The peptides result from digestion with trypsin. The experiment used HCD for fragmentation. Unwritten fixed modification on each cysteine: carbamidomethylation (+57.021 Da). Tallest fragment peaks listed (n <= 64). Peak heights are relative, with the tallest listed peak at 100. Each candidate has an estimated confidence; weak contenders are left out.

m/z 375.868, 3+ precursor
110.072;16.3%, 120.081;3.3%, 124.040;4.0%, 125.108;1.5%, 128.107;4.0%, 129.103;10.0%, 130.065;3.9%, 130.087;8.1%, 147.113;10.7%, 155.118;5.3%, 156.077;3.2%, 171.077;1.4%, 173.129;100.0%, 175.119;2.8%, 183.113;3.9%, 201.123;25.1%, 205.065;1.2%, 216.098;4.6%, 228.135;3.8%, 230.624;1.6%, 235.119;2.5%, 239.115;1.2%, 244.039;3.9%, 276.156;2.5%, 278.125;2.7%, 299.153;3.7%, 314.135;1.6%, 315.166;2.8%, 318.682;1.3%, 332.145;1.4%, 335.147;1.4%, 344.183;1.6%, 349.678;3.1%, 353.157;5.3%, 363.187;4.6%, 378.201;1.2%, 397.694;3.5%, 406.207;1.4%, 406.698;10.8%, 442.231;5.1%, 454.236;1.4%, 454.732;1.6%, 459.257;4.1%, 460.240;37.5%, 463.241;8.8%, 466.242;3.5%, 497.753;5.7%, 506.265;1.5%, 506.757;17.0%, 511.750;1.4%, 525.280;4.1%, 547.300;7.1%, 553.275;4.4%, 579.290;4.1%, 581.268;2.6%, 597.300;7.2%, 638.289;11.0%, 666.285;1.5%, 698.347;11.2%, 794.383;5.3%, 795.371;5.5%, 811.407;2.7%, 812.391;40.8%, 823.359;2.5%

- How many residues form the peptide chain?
  Number of residues: 10.

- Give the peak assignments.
  y1 (147.113) | y2 (276.156) | y3 (363.187) | y4 (460.240) | y4^2 (230.624) | y5 (597.300) | y5^2 (299.153) | y6 (698.347) | y6^2 (349.678) | y7 (812.391) | y7^2 (406.698) | y8^2 (463.241) | y9^2 (506.757) | b2 (201.123) | y1-H2O (129.103) | y1-NH3 (130.087) | y4-H2O (442.231) | y5-H2O (579.290) | y7-H2O (794.383) | y7-NH3 (795.371) | y7-H2O^2 (397.694) | y8-H2O^2 (454.236) | y8-NH3^2 (454.732) | y9-H2O^2 (497.753) | b2-H2O (183.113) | a2 (173.129) | internal NT (216.098) | internal IN (228.135) | internal HP (235.119) | internal TH (239.115) | internal PSQ[Deamidated] (314.135) | internal SIN (315.166) | internal NTH-H2O (335.147) | internal NTH (353.157) | internal INTH (466.242) | Imm-H (110.072)

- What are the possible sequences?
  1. LSINTHPSQ[Deamidated]K 99%

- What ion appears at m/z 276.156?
  The ion observed at m/z 276.156 is y2. It represents the last 2 residues (QK), charge 1+.

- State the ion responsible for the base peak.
  That's a2 at m/z 173.129, in other words the first 2 residues (LS), charge 1+, minus CO.

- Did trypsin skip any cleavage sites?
  None.

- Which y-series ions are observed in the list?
  y1, y2, y3, y4, y5, y6, y7, y8 and y9.